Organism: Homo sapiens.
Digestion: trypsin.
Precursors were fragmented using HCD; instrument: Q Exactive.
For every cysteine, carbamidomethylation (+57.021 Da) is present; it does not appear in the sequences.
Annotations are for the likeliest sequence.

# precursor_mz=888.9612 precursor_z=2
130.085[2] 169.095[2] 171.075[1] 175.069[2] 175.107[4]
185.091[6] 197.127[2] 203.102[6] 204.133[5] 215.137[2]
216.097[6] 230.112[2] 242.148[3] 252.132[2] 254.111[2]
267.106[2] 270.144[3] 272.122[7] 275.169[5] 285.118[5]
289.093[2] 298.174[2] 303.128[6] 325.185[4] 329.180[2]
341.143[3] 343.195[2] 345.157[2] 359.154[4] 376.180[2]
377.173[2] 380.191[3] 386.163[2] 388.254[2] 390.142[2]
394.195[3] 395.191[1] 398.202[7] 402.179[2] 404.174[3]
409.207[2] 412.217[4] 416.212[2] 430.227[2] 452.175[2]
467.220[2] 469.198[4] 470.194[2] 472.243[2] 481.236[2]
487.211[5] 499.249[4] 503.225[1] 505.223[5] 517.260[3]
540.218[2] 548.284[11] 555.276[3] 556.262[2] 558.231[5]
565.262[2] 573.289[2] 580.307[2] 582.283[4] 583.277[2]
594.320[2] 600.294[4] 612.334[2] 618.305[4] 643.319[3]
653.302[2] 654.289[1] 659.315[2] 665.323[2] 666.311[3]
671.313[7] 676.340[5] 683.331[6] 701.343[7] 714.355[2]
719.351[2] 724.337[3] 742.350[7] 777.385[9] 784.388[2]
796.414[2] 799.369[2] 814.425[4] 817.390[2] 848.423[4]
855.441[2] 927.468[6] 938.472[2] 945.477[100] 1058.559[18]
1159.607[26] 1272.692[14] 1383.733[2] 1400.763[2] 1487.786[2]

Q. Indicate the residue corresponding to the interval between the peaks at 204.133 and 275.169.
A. Subtraction gives 71.036, which matches the residue mass of alanine (A) (71.037).

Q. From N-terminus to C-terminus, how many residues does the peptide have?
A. 17 residues long.

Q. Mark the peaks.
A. 204.133 is y2, 275.169 is y3, 388.254 is y4, 548.284 is y5, 676.340 is y6, 777.385 is y7, 848.423 is y8, 945.477 is y9, 1058.559 is y10, 1159.607 is y11, 580.307 is y11^2, 1272.692 is y12, 1400.763 is y13, 1487.786 is y14, 203.102 is b2, 505.223 is b5, 618.305 is b6, 719.351 is b7, 130.085 is y1-NH3, 659.315 is y6-NH3, 927.468 is y9-H2O, 1383.733 is y13-NH3, 185.091 is b2-H2O, 272.122 is b3-H2O, 359.154 is b4-H2O, 487.211 is b5-H2O, 600.294 is b6-H2O, 701.343 is b7-H2O, 814.425 is b8-H2O, 175.107 is a2, 169.095 is internal PA, 175.069 is internal SS, 197.127 is internal LT-H2O, 215.137 is internal LT, 216.097 is internal SQ, 230.112 is internal TQ, 242.148 is internal QL, 252.132 is internal PAT-H2O, 270.144 is internal PAT, 285.118 is internal SSQ-H2O, 289.093 is internal QC, 303.128 is internal SSQ, 325.185 is internal QLT-H2O, 329.180 is internal SQL, 343.195 is internal QLT, 345.157 is internal CLA, 390.142 is internal TQC, 398.202 is internal PATQ, 402.179 is internal QCL, 404.174 is internal TSSQ, 416.212 is internal SSQL, 430.227 is internal SQLT, 503.225 is internal TQCL, 558.231 is internal PATQC, 671.313 is internal PATQCL

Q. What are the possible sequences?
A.
- TTSSQLTLPATQCLAGK, 99%

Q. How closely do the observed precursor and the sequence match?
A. -0.5 ppm, based on a calculated m/z of 888.9617.

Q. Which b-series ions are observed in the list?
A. b2, b5, b6 and b7.

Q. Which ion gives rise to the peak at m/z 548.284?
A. The ion y5 gives the peak at m/z 548.284; it corresponds to the last 5 residues (CLAGK), charge 1+.

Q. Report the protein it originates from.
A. Immunoglobulin heavy constant alpha 1 (IGHA1, P01876), residues 65 to 81.